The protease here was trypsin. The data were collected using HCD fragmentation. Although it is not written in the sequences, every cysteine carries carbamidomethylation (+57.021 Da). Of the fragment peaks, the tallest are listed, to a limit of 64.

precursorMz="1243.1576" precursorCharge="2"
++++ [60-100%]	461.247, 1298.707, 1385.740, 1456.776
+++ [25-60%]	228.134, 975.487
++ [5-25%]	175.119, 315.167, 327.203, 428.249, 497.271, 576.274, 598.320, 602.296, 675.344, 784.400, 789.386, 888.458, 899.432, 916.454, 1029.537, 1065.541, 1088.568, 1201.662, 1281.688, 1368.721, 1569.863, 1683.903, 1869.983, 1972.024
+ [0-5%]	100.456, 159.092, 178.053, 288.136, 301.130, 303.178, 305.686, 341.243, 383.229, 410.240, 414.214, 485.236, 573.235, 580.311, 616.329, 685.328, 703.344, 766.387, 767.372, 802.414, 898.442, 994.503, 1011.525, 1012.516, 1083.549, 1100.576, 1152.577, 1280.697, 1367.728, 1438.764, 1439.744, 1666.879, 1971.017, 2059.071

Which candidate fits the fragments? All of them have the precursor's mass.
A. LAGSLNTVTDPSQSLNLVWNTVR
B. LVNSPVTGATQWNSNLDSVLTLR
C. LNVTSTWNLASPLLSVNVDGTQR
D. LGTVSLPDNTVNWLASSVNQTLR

(C)
Count of matched b and y ions: 2 for A, 3 for B, 25 for C and 1 for D.

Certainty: 0.99
Peak identities: immonium W at 159.092 | y1 at 175.119 | b2 at 228.134 | TW internal at 288.136 | WN internal at 301.130 | y2 at 303.178 | NVT internal at 315.167 | b3 at 327.203 | b4-H2O at 410.240 | WNL internal at 414.214 | b4 at 428.249 | y4 at 461.247 | b5-H2O at 497.271 | y5 at 576.274 | b6-H2O at 598.320 | b6 at 616.329 | y6 at 675.344 | b7-H2O at 784.400 | y7 at 789.386 | b7 at 802.414 | y8 at 888.458 | b8-H2O at 898.442 | b8-NH3 at 899.432 | b8 at 916.454 | y9 at 975.487 | b9-H2O at 1011.525 | b9-NH3 at 1012.516 | b9 at 1029.537 | b10-NH3 at 1083.549 | y10 at 1088.568 | b10 at 1100.576 | y11 at 1201.662 | y12-H2O at 1280.697 | y12-NH3 at 1281.688 | y12 at 1298.707 | y13-H2O at 1367.728 | y13-NH3 at 1368.721 | y13 at 1385.740 | y14-H2O at 1438.764 | y14-NH3 at 1439.744 | y14 at 1456.776 | y15 at 1569.863 | y16-NH3 at 1666.879 | y16 at 1683.903 | y17 at 1869.983 | y18 at 1971.017 | y18 M+1 at 1972.024